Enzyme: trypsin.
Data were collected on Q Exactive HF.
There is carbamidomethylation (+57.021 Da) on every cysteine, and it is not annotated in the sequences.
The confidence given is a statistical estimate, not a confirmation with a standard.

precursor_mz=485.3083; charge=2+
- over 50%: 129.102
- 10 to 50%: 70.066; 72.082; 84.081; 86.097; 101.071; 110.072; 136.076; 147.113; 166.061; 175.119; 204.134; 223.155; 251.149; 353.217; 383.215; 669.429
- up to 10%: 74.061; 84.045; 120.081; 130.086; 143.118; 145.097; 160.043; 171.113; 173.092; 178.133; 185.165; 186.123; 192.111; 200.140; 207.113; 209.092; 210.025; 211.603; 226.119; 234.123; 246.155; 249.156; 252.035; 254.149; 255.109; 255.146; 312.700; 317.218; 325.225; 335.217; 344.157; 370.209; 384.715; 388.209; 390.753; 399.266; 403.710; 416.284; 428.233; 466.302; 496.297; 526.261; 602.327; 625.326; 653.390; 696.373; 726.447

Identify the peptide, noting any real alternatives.
TAKPGVVIGK
Assignment confidence: confident

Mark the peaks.
70.066 = imm P | 72.082 = imm V | 74.061 = a1 | 84.081 = imm K-NH3 | 86.097 = imm L/I | 129.102 = y1-H2O | 130.086 = y1-NH3 | 145.097 = a2 | 147.113 = y1 | 173.092 = b2 | 186.123 = y2-H2O | 204.134 = y2 | 254.149 = internal PGV | 317.218 = y3 | 335.217 = y7++ | 353.217 = internal PGVV | 390.753 = y8-NH3++ | 399.266 = y8++ | 416.284 = y4 | 466.302 = internal PGVVI | 669.429 = y7